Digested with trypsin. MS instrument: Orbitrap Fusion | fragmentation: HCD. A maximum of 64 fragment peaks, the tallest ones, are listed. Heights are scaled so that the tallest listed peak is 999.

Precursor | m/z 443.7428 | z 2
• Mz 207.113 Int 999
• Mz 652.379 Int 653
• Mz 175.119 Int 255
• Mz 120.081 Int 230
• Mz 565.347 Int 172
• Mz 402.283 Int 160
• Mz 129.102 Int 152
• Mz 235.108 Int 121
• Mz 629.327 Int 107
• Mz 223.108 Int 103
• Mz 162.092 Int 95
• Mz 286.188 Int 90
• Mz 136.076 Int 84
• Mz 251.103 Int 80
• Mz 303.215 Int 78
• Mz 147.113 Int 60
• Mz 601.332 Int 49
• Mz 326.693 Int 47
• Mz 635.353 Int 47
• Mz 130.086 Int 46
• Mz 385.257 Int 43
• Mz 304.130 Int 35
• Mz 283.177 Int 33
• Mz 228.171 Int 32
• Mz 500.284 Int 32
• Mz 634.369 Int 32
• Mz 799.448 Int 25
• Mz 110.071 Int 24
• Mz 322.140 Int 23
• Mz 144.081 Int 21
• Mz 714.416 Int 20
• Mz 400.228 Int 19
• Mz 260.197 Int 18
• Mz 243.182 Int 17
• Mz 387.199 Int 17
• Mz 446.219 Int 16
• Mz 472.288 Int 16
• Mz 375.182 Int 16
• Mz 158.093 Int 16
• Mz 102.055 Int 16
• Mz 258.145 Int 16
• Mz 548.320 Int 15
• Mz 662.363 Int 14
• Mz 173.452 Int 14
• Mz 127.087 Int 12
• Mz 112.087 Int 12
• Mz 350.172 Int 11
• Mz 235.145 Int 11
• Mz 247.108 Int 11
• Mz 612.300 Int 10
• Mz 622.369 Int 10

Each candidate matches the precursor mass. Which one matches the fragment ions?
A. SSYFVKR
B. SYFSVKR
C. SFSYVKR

SFSYVKR, candidate C. In terms of matched b and y ions, the counts are 5 for A, 6 for B and 11 for C.

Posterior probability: 99%
Assigned peaks: 175.119 -> y1, 303.215 -> y2, 402.283 -> y3, 565.347 -> y4, 283.177 -> y4++, 652.379 -> y5, 326.693 -> y5++, 799.448 -> y6, 400.228 -> y6++, 235.108 -> b2, 322.140 -> b3, 158.093 -> y1-NH3, 286.188 -> y2-NH3, 385.257 -> y3-NH3, 548.320 -> y4-NH3, 634.369 -> y5-H2O, 635.353 -> y5-NH3, 304.130 -> b3-H2O, 207.113 -> a2, 223.108 -> internal SY-CO, 228.171 -> internal VK, 251.103 -> internal SY, 350.172 -> internal SYV, 112.087 -> imm(R-NH3), 120.081 -> imm(F), 136.076 -> imm(Y)